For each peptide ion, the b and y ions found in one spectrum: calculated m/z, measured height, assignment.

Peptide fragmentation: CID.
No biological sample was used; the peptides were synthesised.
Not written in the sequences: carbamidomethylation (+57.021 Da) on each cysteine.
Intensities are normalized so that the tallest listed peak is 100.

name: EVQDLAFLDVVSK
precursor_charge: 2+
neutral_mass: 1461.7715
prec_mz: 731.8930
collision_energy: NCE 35
productMz: [229.118,234.145,333.213,357.177,432.282,472.204,547.309,585.288,617.838,656.325,660.393,803.393,807.461,878.498,916.477,991.582,1031.504,1106.609,1130.573,1229.641,1234.668,1316.673]
h: [1,5,8,4,8,4,39,18,25,26,35,11,100,98,16,10,5,18,7,10,8,3]
annotation: ["b2","y2","y3","b3","y4","b4","y5","b5","y11^2","b6","y6","b7","y7","y8","b8","y9","b9","y10","b10","b11","y11","b12"]

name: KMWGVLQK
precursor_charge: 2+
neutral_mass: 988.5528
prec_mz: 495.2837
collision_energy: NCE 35
productMz: [147.113,244.166,260.143,275.171,365.716,388.255,422.231,431.236,446.222,487.324,544.345,602.312,715.396,730.425,843.455,861.465]
h: [2,1,6,3,11,15,4,3,6,89,17,30,12,100,16,80]
annotation: ["y1","y4^2","b2","y2","y6^2","y3","b7^2","y7^2","b3","y4","y5","b5","b6","y6","b7","y7"]

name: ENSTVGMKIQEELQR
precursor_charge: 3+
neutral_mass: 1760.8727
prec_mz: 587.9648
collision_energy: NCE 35
productMz: [303.178,401.706,416.262,458.248,480.745,522.296,531.241,545.304,616.327,665.861,674.347,716.385,759.901,802.405,915.489]
h: [1,2,2,2,1,12,5,3,100,18,6,7,7,3,1]
annotation: ["y2","y6^2","y3","y7^2","b9^2","y8^2","b5","y4","y10^2","y11^2","y5","y12^2","y13^2","y6","y7"]

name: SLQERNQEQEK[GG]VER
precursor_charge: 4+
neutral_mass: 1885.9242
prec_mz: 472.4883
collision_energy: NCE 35
productMz: [201.123,304.162,403.230,458.225,520.257,557.268,562.943,600.638]
h: [5,1,2,1,13,36,100,3]
annotation: ["b2","y2","y3","b4","y11^3","b9^2","y12^3","y13^3"]

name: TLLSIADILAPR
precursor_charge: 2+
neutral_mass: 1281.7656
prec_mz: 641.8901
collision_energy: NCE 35
productMz: [215.139,272.172,328.223,343.209,415.255,456.293,528.339,534.824,569.377,599.376,684.404,714.403,755.441,827.487,868.525,940.571,955.557,1011.608,1068.641]
h: [9,14,6,34,11,9,29,29,9,6,14,3,100,6,20,23,23,9,9]
annotation: ["b2","y2","b3","y3","b4","y4","b5","y10^2","y5","b6","y6","b7","y7","b8","y8","b9","y9","b10","y10"]

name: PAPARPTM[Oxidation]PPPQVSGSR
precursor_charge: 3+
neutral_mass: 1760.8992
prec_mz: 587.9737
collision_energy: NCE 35
productMz: [169.097,419.716,462.749,505.273,730.384,748.886,797.412,827.437,832.930,838.424,924.490]
h: [1,2,12,1,2,1,100,1,5,4,2]
annotation: ["b2","b8^2","y9^2","y5","y7","y14^2","y15^2","y8","y16^2","b8","y9"]

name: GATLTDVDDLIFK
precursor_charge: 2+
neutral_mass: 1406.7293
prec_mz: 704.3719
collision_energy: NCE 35
productMz: [230.114,294.181,343.198,407.265,444.245,520.349,533.277,559.272,589.819,635.376,640.343,658.341,675.861,750.403,773.368,849.472,888.395,964.499,1001.479,1065.546,1114.563,1178.630,1261.631,1279.678]
h: [5,23,10,13,14,8,2,9,10,13,29,25,49,51,5,30,4,79,10,100,25,11,9,2]
annotation: ["b3","y2","b4","y3","b5","y4","y9^2","b6","y10^2","y5","y11^2","b7","y12^2","y6","b8","y7","b9","y8","b10","y9","b11","y10","b12","y11"]

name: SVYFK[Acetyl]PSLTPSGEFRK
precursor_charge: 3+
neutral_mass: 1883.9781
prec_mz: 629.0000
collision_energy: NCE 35
productMz: [187.108,350.171,497.239,561.301,609.828,667.345,694.880,768.414,849.946,851.430]
h: [2,5,2,2,34,5,15,25,100,8]
annotation: ["b2","b3","b4","y10^2","y11^2","b5","y12^2","y13^2","y14^2","b7"]

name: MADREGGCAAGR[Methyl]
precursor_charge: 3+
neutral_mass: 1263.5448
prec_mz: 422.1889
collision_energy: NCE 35
productMz: [203.085,246.156,274.634,317.193,318.112,359.153,388.230,396.177,439.168,474.213,510.205,531.741,548.261,567.259,603.255,660.277,717.298]
h: [6,6,3,14,2,1,17,1,6,10,3,71,2,100,1,1,2]
annotation: ["b2","y2","y5^2","y3","b3","b7^2","y4","y8^2","b8^2","b4","b10^2","y10^2","y5","y11^2","b5","b6","b7"]

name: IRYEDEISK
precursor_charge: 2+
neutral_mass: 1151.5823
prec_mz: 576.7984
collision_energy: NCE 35
productMz: [234.145,270.192,347.229,360.674,403.688,433.256,460.230,476.271,503.746,520.256,562.298,591.298,677.325,720.341,806.368,883.404,919.452,1006.484]
h: [39,5,16,4,3,2,5,70,8,9,22,8,100,5,69,15,73,33]
annotation: ["y2","b2","y3","y6^2","b6^2","b3","b7^2","y4","b8^2","y8^2","b4","y5","b5","y6","b6","y7","b7","b8"]

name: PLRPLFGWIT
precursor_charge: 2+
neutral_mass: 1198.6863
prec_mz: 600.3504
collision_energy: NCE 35
productMz: [211.144,233.150,367.245,391.240,476.250,484.279,540.821,577.382,724.450,781.472,833.456,967.551,989.557,1080.635]
h: [1,3,7,1,2,54,100,6,5,3,6,24,1,3]
annotation: ["b2","y2","b3","b7^2","y4","b8^2","b9^2","b5","b6","b7","y7","b8","y8","b9"]

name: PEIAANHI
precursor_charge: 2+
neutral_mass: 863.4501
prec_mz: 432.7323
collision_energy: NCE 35
productMz: [227.103,269.161,319.685,340.187,367.185,383.204,384.206,411.224,454.241,482.261,525.278,596.304,638.362,733.363,767.405]
h: [76,7,1,27,64,10,2,12,19,3,55,8,100,8,14]
annotation: ["b2","y2","y6^2","b3","b7^2","y3","y7^2","b4","y4","b5","y5","b6","y6","b7","y7"]

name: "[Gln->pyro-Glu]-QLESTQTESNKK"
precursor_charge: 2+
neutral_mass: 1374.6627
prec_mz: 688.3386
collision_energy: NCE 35
productMz: [225.123,275.208,354.166,389.251,417.719,441.198,468.243,476.283,511.759,542.246,576.281,605.325,615.286,632.823,670.304,706.373,771.352,834.432,900.395,935.479,987.427,1022.511,1101.469,1151.554,1229.564]
h: [18,7,52,9,5,21,19,61,92,8,27,43,7,6,100,88,21,48,6,40,7,22,2,2,4]
annotation: ["b2","y2","b3","y3","y7^2","b4","y8^2","y4","y9^2","b5","y10^2","y5","b11^2","y11^2","b6","y6","b7","y7","b8","y8","b9","y9","b10","y10","b11"]

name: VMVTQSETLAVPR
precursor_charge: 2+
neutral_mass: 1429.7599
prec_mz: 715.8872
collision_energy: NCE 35
productMz: [231.116,272.172,330.185,371.240,431.232,442.277,551.299,555.361,559.291,600.833,646.323,656.409,775.365,785.452,872.484,876.413,989.497,1000.542,1060.534,1101.590,1159.603,1200.658,1256.656]
h: [4,69,3,48,3,29,3,11,8,7,3,9,4,9,27,4,16,11,46,22,100,9,2]
annotation: ["b2","y2","b3","y3","b4","y4","y10^2","y5","b5","y11^2","b6","y6","b7","y7","y8","b8","b9","y9","b10","y10","b11","y11","b12"]